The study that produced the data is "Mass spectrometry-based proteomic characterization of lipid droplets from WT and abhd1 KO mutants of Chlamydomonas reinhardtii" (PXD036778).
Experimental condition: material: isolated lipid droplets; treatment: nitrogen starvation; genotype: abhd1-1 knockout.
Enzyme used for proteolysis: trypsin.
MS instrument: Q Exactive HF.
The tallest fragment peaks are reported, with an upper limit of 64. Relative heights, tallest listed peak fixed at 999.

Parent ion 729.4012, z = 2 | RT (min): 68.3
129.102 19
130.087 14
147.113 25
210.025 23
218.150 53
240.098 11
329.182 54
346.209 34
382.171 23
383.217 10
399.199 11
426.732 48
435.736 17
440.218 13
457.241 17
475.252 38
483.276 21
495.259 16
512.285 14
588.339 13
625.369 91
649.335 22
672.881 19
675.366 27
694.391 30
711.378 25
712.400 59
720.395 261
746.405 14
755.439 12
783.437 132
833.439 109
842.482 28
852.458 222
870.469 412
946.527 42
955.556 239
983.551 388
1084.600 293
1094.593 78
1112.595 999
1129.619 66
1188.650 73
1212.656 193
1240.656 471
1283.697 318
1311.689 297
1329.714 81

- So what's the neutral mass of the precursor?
  The expression (m/z − 1.00728) × 2 evaluates to 1456.788 Da.

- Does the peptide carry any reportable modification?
  Yes, it is modified: acetylation on the N-terminus.

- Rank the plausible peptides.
  [Acetyl]-ARELLSASLEQAK (0.85)

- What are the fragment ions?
  129.10 is y1-H2O; 130.09 is y1-NH3; 147.11 is y1; 218.15 is y2; 329.18 is y3-NH3; 346.21 is y3; 382.17 is b3-NH3; 383.22 is b7-H2O++; 399.20 is b3; 426.73 is b8-H2O++; 435.74 is b8++; 457.24 is y4-H2O; 475.25 is y4; 483.28 is b9-H2O++; 495.26 is b4-NH3; 512.29 is b4; 588.34 is y5; 625.37 is b5; 672.88 is y12++; 675.37 is y6; 694.39 is b6-H2O; 712.40 is b6; 720.40 is p-H2O++; 746.41 is y7; 755.44 is a7; 783.44 is b7; 833.44 is y8; 852.46 is b8-H2O; 870.47 is b8; 946.53 is y9; 955.56 is a9; 983.55 is b9; 1084.60 is a10; 1094.59 is b10-H2O; 1112.60 is b10; 1188.65 is y11; 1212.66 is a11; 1240.66 is b11; 1283.70 is a12; 1311.69 is b12

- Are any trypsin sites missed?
  Yes: after R2 (1 in all).

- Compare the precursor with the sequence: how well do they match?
  m/z (calc) = 729.4016; error = -0.5 ppm.

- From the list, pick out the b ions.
  b3, b4, b5, b6, b7, b8, b9, b10, b11 and b12.